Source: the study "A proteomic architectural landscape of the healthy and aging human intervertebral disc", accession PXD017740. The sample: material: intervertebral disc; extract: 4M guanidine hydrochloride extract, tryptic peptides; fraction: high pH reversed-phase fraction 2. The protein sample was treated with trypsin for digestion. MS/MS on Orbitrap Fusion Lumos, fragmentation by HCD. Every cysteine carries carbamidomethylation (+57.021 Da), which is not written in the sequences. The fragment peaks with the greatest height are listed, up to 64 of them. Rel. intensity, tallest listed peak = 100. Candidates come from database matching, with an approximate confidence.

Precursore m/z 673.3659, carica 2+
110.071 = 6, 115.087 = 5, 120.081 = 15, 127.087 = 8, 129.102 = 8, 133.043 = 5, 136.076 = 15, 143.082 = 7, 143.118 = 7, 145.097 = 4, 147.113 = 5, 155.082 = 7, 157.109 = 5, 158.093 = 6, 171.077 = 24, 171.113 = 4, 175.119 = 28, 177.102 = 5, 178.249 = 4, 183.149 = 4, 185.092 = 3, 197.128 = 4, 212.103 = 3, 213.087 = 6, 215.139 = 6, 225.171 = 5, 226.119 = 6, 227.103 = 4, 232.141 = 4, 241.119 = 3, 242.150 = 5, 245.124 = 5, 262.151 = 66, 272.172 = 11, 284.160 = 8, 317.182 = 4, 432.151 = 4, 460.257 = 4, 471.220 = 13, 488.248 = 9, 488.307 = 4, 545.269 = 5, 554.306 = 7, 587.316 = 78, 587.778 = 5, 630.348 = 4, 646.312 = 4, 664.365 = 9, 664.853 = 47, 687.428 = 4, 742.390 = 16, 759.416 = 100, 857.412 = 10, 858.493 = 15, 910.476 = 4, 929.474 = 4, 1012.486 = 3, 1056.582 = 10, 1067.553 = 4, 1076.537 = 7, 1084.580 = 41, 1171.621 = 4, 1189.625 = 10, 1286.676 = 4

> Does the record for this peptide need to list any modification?
Negative.

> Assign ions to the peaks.
imm(F) (120.081), y1-H2O (157.109), y1-NH3 (158.093), y1 (175.119), internal VP (197.128), internal PE (227.103), y2-NH3 (245.124), y2 (262.151), y4-NH3 (471.220), y4 (488.248), y5 (587.316), parent-H2O++ (664.365), parent-NH3++ (664.853), b6-NH3 (742.390), b6 (759.416), b7 (858.493), y8 (929.474), a9 (1056.582), b9-NH3 (1067.553), y9 (1076.537), b9 (1084.580), b10 (1171.621), y10 (1189.625)

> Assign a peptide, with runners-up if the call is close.
RLFNLDVPESR
How sure: 99%
Alternative assignments: none close

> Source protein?
Cartilage intermediate layer protein 1 (CILP, O75339), residues 740 to 750.

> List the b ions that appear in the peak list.
b6, b7, b9 and b10.

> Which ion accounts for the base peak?
The ion b6 accounts for m/z 759.416: the first 6 residues (RLFNLD), charge 1+.